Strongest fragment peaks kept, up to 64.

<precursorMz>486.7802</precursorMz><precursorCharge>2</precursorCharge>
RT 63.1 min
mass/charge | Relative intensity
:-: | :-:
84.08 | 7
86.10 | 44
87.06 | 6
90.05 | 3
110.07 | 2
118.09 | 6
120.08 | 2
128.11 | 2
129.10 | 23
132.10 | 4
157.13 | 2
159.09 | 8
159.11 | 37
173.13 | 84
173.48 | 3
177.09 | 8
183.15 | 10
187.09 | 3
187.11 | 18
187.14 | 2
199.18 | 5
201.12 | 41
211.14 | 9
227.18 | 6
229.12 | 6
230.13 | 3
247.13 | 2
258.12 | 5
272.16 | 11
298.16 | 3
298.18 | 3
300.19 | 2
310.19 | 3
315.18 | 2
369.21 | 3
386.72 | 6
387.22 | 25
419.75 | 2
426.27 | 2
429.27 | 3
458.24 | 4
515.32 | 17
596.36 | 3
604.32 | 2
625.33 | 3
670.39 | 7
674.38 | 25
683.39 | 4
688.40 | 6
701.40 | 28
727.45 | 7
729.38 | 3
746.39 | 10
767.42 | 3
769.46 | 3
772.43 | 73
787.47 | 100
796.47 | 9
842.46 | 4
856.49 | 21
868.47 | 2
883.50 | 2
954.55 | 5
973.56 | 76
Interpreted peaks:
mz,ion
90.05,y1
177.09,y2
387.22,y4
515.32,y5
701.40,y6
772.43,y7
386.72,y7 2+
201.12,b2
272.16,b3
458.24,b4
683.39,b6
796.47,b7
883.50,b8
369.21,y4-H2O
173.13,a2
183.15,PL-CO internal
211.14,PL internal
230.13,AW-CO internal
258.12,AW internal
298.18,PLS internal
315.18,WK internal
426.27,KPLS internal
84.08,immonium K-NH3
86.10,immonium L/I
159.09,immonium W
ID: SLAWKPLSA [0.99]
Modifications: none
Mass error: +1.9 ppm
Protein: Aladin (AAAS, Q9NRG9)
Location: 198-206
Protein's organism: Homo sapiens
Order taken from the database: S1-L2

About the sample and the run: Sample organism: Homo sapiens. Recorded for this sample: run type: fraction series; strain: SK-N-MC expressing HLA-A*02:01; material: cells; health: Ewing sarcoma; treatment: untreated; extract: HLA class I peptides (bb7.2 immunoprecipitation); fraction: 2. Protease: none. Spectra from Orbitrap Fusion.